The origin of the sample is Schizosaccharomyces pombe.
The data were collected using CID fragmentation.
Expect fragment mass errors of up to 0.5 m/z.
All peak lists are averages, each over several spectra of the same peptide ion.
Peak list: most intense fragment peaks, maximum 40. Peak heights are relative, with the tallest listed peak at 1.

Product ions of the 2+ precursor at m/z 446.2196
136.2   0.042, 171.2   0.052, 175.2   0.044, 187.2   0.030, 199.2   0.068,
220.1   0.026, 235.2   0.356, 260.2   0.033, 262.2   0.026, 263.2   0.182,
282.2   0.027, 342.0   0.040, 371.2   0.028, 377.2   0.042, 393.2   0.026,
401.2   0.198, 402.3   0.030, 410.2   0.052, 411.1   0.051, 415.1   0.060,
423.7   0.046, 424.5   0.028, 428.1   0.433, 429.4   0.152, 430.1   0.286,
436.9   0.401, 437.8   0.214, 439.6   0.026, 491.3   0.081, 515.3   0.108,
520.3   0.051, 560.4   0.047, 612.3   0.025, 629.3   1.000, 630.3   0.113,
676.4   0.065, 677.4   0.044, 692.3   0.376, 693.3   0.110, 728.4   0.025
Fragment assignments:
y1 175.2
y3 401.2
y4 515.3
y5 629.3
y6 728.4
b2 263.2
b3 377.2
b4 491.3
y5-NH3 612.3
a2 235.2
prec-H2O^2 436.9
y3 iso1 402.3
y5 iso1 630.3
Proposed peptides:
- YVNNPER | confident
Modifications: none; Matched intensity: 52%; Backbone bonds with an ion: 5 of 6; Protein: Phosphatidylethanolamine N-methyltransferase (cho2, O74787); Residues the ladder does not order: P5-E6